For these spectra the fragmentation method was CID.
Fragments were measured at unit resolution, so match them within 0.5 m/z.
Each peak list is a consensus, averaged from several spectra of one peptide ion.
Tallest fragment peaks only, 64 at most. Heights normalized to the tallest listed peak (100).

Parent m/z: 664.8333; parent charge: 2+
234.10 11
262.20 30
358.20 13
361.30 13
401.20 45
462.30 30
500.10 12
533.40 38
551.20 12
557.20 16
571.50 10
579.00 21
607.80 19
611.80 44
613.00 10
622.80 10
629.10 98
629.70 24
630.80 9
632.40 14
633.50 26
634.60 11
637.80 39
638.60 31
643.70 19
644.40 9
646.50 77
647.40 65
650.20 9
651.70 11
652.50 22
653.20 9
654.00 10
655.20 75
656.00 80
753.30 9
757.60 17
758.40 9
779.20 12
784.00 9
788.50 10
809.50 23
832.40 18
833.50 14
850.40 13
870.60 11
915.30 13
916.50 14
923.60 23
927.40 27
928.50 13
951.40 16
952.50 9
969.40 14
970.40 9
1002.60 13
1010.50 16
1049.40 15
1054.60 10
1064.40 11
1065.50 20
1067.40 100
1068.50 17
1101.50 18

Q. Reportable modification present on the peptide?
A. None to report.

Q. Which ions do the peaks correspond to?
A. 234.10: a2, 262.20: y2 or b2, 361.30: y3, 462.30: y4, 533.40: y5, 646.50: y6, 656.00: precursor-18^2, 809.50: y7, 850.40: b8-17, 923.60: y8, 951.40: b9-17, 952.50: b9-17 M+1, 1010.50: y9, 1067.40: y10, 1068.50: y10 M+1

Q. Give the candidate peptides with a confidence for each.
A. NFGSNYLATVSR
Confidence: very strong, 99%

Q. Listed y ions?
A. y3, y4, y5, y6, y7, y8, y9 and y10.

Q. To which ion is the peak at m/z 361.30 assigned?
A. The peak at m/z 361.30 is assigned to y3, which represents the last 3 residues (VSR), charge 1+.